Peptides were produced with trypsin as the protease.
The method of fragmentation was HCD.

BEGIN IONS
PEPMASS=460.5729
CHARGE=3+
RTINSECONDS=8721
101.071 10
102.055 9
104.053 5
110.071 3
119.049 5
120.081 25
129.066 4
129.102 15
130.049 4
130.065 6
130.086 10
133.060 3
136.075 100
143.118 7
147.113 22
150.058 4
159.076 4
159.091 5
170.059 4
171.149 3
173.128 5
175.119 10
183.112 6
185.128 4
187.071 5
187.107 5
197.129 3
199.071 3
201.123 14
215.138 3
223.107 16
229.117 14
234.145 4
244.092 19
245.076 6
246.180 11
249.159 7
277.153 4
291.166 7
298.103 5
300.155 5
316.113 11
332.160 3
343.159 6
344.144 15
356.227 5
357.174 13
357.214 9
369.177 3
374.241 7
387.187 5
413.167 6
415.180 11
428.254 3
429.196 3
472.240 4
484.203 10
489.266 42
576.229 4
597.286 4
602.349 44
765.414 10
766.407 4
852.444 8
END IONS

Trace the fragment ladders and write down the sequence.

The 3+ precursor at m/z 460.5729 corresponds to a neutral mass of 1378.697 Da.

Stepping through the y ions from the C-terminus, beginning from water plus a proton (19.018):
y1 147.113: +128.095 = K
y2 246.180: +99.067 = V
y3 374.241: +128.061 = Q
y4 489.266: +115.025 = D
y5 602.349: +113.083 = L/I
y6 765.414: +163.065 = Y
y7 852.444: +87.030 = S
Subtracting the last y ion from MH+: 527.26 = a stretch of undetermined residues

b series from the N-terminal end, starting value H+ (1.007):
b2 229.117: +228.110 = possibly D + L/I, or E + V, or M + P
b3 344.144: +115.027 = D
b4 415.180: +71.036 = A

The complement of y 852.444 lies 113.09 from b 415.180: L/I

Reading, N- to C-terminus: {228.110}DALSYLDQVK (unresolved stretches are given as masses). Mass does not tell L from I, so L stands for either.

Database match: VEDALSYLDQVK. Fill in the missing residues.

228.110: VE, 228.111 by calculation
Calculated mass 1378.698 Da; observed 1378.697 Da.

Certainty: firm, 99%
Marked peaks: 136.075 -> immonium Y | 602.349 -> y5 | 489.266 -> y4 | 147.113 -> y1 | 244.092 -> DQ internal | 344.144 -> b3 | 129.102 -> y1-H2O | 229.117 -> b2 | 201.123 -> a2 | 357.174 -> LDQ internal | 246.180 -> y2 | 415.180 -> b4 | 316.113 -> EDA internal | 130.086 -> y1-NH3 | 765.414 -> y6 | 101.071 -> immonium Q | 102.055 -> immonium E | 357.214 -> y3-NH3 | 852.444 -> y7 | 374.241 -> y3 | 249.159 -> YL-CO internal | 245.076 -> ED internal | 343.159 -> DQV internal | 298.103 -> EDA-H2O internal | 356.227 -> y3-H2O | 387.187 -> a4 | 300.155 -> DAL internal | 187.071 -> DA internal | 159.076 -> DA-CO internal | 277.153 -> YL internal | 185.128 -> AL internal | 597.286 -> b6-H2O | 472.240 -> y4-NH3 | 429.196 -> EDAL internal